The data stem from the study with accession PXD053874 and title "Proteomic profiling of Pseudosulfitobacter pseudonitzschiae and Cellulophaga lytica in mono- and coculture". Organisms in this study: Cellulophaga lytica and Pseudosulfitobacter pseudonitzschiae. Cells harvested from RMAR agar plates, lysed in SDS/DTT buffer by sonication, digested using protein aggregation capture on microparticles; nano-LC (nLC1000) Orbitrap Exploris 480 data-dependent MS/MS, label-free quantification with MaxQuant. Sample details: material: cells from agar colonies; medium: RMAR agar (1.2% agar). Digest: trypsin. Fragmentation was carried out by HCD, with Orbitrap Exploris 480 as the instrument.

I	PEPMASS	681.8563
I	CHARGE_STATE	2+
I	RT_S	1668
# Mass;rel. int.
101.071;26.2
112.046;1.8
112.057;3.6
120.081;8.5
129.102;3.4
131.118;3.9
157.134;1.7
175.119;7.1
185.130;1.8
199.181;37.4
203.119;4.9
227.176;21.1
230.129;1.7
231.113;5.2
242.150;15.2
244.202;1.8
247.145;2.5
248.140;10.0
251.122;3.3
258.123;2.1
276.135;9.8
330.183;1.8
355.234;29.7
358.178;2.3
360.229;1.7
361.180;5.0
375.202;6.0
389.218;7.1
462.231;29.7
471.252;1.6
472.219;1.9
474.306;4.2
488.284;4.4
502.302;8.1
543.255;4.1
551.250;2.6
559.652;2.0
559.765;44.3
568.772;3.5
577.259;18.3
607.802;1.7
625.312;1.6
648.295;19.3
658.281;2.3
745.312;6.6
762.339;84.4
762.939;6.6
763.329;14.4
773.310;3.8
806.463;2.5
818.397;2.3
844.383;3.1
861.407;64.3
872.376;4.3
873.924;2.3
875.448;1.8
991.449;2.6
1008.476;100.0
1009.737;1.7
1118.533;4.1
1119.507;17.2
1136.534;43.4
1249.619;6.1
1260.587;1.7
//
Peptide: ILQFVNADTGER - secure
Elemental formula: C59H95N17O20 | Error: +3.0 ppm | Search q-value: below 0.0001 | Species: Cellulophaga lytica | Measured neutral mass: 1361.698 Da | Residues the ladder does not order: G10-E11
What each peak is: [(175.119, "y1"), (361.180, "y3"), (462.231, "y4"), (577.259, "y5"), (648.295, "y6"), (762.339, "y7"), (861.407, "y8"), (1008.476, "y9"), (1136.534, "y10"), (568.772, "y10²⁺"), (1249.619, "y11"), (625.312, "y11²⁺"), (227.176, "b2"), (355.234, "b3"), (502.302, "b4"), (745.312, "y7-NH3"), (844.383, "y8-NH3"), (991.449, "y9-NH3"), (1118.533, "y10-H2O"), (1119.507, "y10-NH3"), (559.765, "y10-H2O²⁺"), (199.181, "a2"), (474.306, "a4"), (242.150, "internal LQ"), (247.145, "internal FV"), (248.140, "internal QF-CO"), (276.135, "internal QF"), (375.202, "internal QFV"), (389.218, "internal LQF"), (488.284, "internal LQFV"), (101.071, "immonium Q"), (120.081, "immonium F")]